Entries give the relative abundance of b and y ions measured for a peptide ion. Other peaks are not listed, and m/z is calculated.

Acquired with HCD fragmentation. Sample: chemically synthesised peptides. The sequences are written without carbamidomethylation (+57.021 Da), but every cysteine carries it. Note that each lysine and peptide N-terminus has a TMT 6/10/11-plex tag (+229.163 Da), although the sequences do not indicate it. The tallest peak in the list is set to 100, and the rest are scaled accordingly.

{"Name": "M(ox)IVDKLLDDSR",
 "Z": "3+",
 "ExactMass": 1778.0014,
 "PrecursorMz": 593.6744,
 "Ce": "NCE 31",
 "mz_array": [175.119, 262.151, 377.178, 531.325, 538.319, 587.867, 644.409, 701.923, 704.385, 759.436, 802.952],
 "intensity_array": [4, 100, 10, 2, 12, 2, 1, 9, 2, 35, 1],
 "ion": ["y1", "y2", "y3", "b5(2+)", "y7(2+)", "b6(2+)", "b7(2+)", "b8(2+)", "b4", "b9(2+)", "b10(2+)"]}

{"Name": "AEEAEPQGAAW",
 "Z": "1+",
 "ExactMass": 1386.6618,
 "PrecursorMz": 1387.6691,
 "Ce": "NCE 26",
 "mz_array": [301.207, 430.250, 559.292, 629.304, 630.330, 758.347, 759.372, 856.425, 984.484, 1041.505, 1112.542, 1183.579],
 "intensity_array": [2, 4, 11, 28, 14, 4, 100, 4, 19, 12, 38, 42],
 "ion": ["b1", "b2", "b3", "y6", "b4", "y7", "b5", "b6", "b7", "b8", "b9", "b10"]}

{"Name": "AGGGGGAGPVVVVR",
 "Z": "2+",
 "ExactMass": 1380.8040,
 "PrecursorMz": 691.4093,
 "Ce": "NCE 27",
 "mz_array": [175.119, 274.187, 301.207, 358.229, 657.352, 714.373, 725.467, 910.494, 1009.563, 1024.590, 1081.611, 1108.631, 1207.700],
 "intensity_array": [100, 10, 67, 15, 31, 35, 13, 36, 25, 21, 49, 17, 30],
 "ion": ["y1", "y2", "b1", "b2", "b7", "b8", "y7", "b10", "b11", "y12", "y13", "b12", "b13"]}

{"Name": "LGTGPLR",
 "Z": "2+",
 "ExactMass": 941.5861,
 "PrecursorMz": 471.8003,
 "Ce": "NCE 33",
 "mz_array": [175.119, 343.254, 385.256, 400.276, 442.277, 501.323, 543.325, 558.345, 600.346, 655.398, 768.482],
 "intensity_array": [83, 19, 4, 8, 8, 14, 4, 100, 32, 5, 31],
 "ion": ["y1", "b1", "y3", "b2", "y4", "b3", "y5", "b4", "y6", "b5", "b6"]}

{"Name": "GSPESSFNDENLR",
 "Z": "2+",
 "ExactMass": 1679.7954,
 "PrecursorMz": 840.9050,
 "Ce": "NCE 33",
 "mz_array": [175.119, 287.192, 288.203, 374.224, 402.246, 531.289, 600.319, 646.315, 654.297, 687.351, 760.358, 774.383, 907.427, 921.452, 994.459, 1035.495, 1081.491, 1150.521, 1210.533, 1279.564, 1307.586, 1393.607, 1394.618, 1506.691],
 "intensity_array": [38, 29, 10, 75, 28, 100, 38, 8, 3, 15, 6, 19, 6, 12, 7, 11, 20, 43, 4, 12, 33, 8, 10, 5],
 "ion": ["y1", "b1", "y2", "b2", "y3", "y4", "b4", "y5", "y11(2+)", "b5", "y6", "b6", "y7", "b7", "y8", "b8", "y9", "b9", "y10", "b10", "y11", "b11", "y12", "b12"]}

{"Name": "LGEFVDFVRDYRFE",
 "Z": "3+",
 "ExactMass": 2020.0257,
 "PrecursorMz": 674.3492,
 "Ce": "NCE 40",
 "mz_array": [148.060, 295.129, 343.254, 400.276, 443.214, 451.230, 492.749, 529.318, 566.283, 614.293, 623.796, 646.864, 673.330, 676.387, 704.377, 729.320, 746.865, 775.455, 785.909, 839.897, 890.482, 1037.551, 1131.558, 1136.619],
 "intensity_array": [13, 22, 22, 15, 3, 7, 4, 85, 73, 100, 2, 5, 5, 56, 27, 14, 5, 9, 4, 6, 47, 5, 1, 1],
 "ion": ["y1", "y2", "b1", "b2", "y6(2+)", "y3", "y7(2+)", "b3", "y8(2+)", "y4", "y9(2+)", "b9(2+)", "y10(2+)", "b4", "b10(2+)", "y5", "y11(2+)", "b5", "b11(2+)", "y13(2+)", "b6", "b7", "y8", "b8"]}

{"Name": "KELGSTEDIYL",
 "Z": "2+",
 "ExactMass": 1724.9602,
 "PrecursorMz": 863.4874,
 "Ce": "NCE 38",
 "mz_array": [295.165, 487.308, 537.832, 587.428, 602.353, 659.866, 716.408, 1318.725],
 "intensity_array": [7, 3, 3, 2, 7, 100, 5, 6],
 "ion": ["y2", "b5(2+)", "b6(2+)", "b1", "b7(2+)", "b8(2+)", "b9(2+)", "b8"]}

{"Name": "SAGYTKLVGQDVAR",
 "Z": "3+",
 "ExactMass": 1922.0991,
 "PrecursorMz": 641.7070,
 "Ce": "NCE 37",
 "mz_array": [175.119, 246.156, 317.202, 345.224, 388.239, 445.261, 460.251, 533.818, 588.310, 590.361, 607.875, 608.324, 639.895, 645.331, 658.398, 668.405, 709.372, 732.435, 739.930, 744.400, 768.441, 789.948, 803.959, 839.482, 857.484, 875.001],
 "intensity_array": [96, 8, 18, 84, 10, 10, 5, 39, 4, 47, 6, 9, 40, 23, 6, 12, 5, 11, 4, 13, 11, 100, 14, 11, 9, 20],
 "ion": ["y1", "y2", "b1", "y3", "b2", "b3", "y4", "b6(2+)", "y5", "b7(2+)", "y9(2+)", "b4", "b8(2+)", "y6", "y10(2+)", "b9(2+)", "b5", "b10(2+)", "y11(2+)", "y7", "y12(2+)", "b11(2+)", "y13(2+)", "b12(2+)", "y8", "b13(2+)"]}

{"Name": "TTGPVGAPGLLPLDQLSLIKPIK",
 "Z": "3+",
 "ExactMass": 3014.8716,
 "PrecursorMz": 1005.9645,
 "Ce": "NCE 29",
 "mz_array": [331.218, 376.276, 432.266, 472.339, 489.287, 489.360, 528.881, 585.423, 586.413, 628.939, 742.430, 749.510, 807.024, 813.467, 912.092, 943.670, 967.541, 968.634, 1025.176, 1056.755, 1080.625, 1102.213, 1137.732, 1166.243, 1169.839, 1193.709, 1215.740, 1256.871, 1264.303, 1292.814, 1320.809, 1343.338, 1369.955, 1403.846, 1498.013, 1518.873, 1613.040, 1646.932, 1760.016, 1823.177, 1847.048],
 "intensity_array": [12, 23, 13, 19, 12, 2, 13, 11, 85, 17, 20, 40, 7, 100, 59, 50, 17, 9, 3, 25, 35, 57, 4, 15, 14, 89, 63, 34, 7, 8, 10, 5, 10, 4, 6, 19, 5, 3, 4, 27, 2],
 "ion": ["b1", "y1", "b2", "y4(2+)", "b3", "y2", "y5(2+)", "y6(2+)", "y3", "y7(2+)", "b6", "y9(2+)", "y10(2+)", "b7", "y12(2+)", "y4", "b9", "y13(2+)", "y14(2+)", "y5", "b10", "y16(2+)", "y17(2+)", "y18(2+)", "y6", "b11", "b20(2+)", "y7", "y20(2+)", "y21(2+)", "b22(2+)", "y22(2+)", "y8", "b13", "y9", "b14", "y10", "b15", "b16", "y12", "b17"]}

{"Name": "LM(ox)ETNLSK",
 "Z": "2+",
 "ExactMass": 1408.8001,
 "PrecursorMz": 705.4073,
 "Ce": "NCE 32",
 "mz_array": [343.254, 376.276, 463.308, 690.435, 791.482, 920.525],
 "intensity_array": [100, 67, 67, 67, 67, 33],
 "ion": ["b1", "y1", "y2", "y4", "y5", "y6"]}

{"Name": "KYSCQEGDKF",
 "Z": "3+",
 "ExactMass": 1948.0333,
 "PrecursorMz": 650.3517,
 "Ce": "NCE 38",
 "mz_array": [166.086, 294.218, 375.749, 419.265, 499.281, 523.344, 563.310, 587.428, 627.831, 638.371, 656.342, 695.393, 713.855, 824.435, 952.494, 1199.556],
 "intensity_array": [15, 31, 21, 28, 18, 100, 38, 22, 26, 8, 8, 45, 50, 42, 9, 9],
 "ion": ["y1", "b1(2+)", "b2(2+)", "b3(2+)", "b4(2+)", "y2", "b5(2+)", "b1", "b6(2+)", "y3", "b7(2+)", "y4", "b8(2+)", "y5", "y6", "y8"]}

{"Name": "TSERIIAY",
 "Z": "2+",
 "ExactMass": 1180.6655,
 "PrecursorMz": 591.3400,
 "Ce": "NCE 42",
 "mz_array": [182.081, 253.118, 331.218, 352.200, 408.742, 418.250, 465.285, 500.803, 547.292, 635.388, 703.394, 764.430, 816.478, 851.462],
 "intensity_array": [38, 22, 20, 100, 12, 35, 15, 5, 65, 27, 5, 5, 8, 20],
 "ion": ["y1", "y2", "b1", "b4(2+)", "b5(2+)", "b2", "b6(2+)", "b7(2+)", "b3", "y5", "b4", "y6", "b5", "y7"]}

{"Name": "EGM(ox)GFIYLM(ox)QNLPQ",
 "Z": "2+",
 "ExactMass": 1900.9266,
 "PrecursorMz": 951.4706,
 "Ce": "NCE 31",
 "mz_array": [147.076, 244.129, 357.213, 359.213, 563.270, 620.291, 767.360, 880.444, 1043.507, 1156.591, 1303.626, 1431.685, 1545.728, 1658.812],
 "intensity_array": [13, 100, 5, 2, 2, 1, 8, 24, 20, 15, 6, 1, 4, 3],
 "ion": ["y1", "y2", "y3", "b1", "b3", "b4", "b5", "b6", "b7", "b8", "b9", "b10", "b11", "b12"]}

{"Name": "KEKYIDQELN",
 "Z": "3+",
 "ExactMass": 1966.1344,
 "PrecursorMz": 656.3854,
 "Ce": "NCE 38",
 "mz_array": [133.061, 246.145, 294.218, 358.739, 537.368, 587.428, 618.900, 675.442, 716.471, 732.955, 796.984, 861.506],
 "intensity_array": [56, 16, 5, 7, 12, 7, 23, 14, 5, 100, 42, 47],
 "ion": ["y1", "y2", "b1(2+)", "b2(2+)", "b3(2+)", "b1", "b4(2+)", "b5(2+)", "b2", "b6(2+)", "b7(2+)", "b8(2+)"]}